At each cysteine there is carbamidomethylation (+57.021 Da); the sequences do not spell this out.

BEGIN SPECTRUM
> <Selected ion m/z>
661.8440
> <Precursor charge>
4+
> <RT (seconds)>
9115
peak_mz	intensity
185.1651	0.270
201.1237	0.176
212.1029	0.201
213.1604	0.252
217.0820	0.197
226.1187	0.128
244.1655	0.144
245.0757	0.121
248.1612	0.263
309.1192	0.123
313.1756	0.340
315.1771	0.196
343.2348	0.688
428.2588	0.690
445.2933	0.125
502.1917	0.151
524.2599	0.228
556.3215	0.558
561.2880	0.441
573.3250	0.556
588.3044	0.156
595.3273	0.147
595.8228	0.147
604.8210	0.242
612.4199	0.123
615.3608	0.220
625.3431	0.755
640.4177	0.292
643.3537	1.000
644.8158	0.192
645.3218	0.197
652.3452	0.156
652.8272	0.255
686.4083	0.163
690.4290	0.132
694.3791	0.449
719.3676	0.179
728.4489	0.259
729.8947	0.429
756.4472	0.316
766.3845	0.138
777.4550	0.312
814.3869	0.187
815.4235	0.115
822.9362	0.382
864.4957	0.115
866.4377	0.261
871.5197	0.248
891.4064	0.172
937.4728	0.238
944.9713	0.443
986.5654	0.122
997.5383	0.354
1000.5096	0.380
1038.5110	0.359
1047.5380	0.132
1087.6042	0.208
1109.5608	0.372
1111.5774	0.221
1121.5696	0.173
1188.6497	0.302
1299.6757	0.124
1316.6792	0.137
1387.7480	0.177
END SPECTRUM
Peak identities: y2 at 248.1612 | y5 at 573.3250 | y6 at 686.4083 | y8 at 871.5197 | y10 at 1087.6042 | y11 at 1188.6497 | y13 at 1387.7480 | y13²⁺ at 694.3791 | y14²⁺ at 729.8947 | y15²⁺ at 822.9362 | y17²⁺ at 944.9713 | b3 at 315.1771 | b4 at 428.2588 | b5 at 556.3215 | b6 at 643.3537 | b9 at 1000.5096 | y12-NH3 at 1299.6757 | b6-H2O at 625.3431 | b6-H2O²⁺ at 313.1756 | a6 at 615.3608 | internal-SI at 201.1237 | internal-TD at 217.0820 | internal-N[+0.9840]E at 245.0757 | internal-N[+0.9840]EWA at 502.1917
Candidates:
* RSALQSIN[+0.9840]EWAAQTTDGKLPEVTK [99%]
PTMs: deamidation on N8
Monoisotopic mass: 2643.3504 Da
Backbone bonds with an ion: 14 of 23
Protein: Serpin H1 (SERPINH1, P50454)
Position in protein: 167-190
Order not fixed by the main ion series: R1-A3, N8-E9, A12-Q13, T15-D16, G17-K18, P20-V22, T23-K24

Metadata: organism=Homo sapiens. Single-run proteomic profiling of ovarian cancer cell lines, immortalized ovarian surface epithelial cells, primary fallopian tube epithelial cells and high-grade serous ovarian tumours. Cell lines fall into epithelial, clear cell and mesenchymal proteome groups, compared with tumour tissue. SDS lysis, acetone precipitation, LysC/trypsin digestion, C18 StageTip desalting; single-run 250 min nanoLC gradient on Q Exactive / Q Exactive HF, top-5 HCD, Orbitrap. Sample conditions: material: high-grade serous ovarian tumour tissue; clinical group: high-grade serous ovarian cancer. Protease for the digest: trypsin. Fragmentation used: HCD.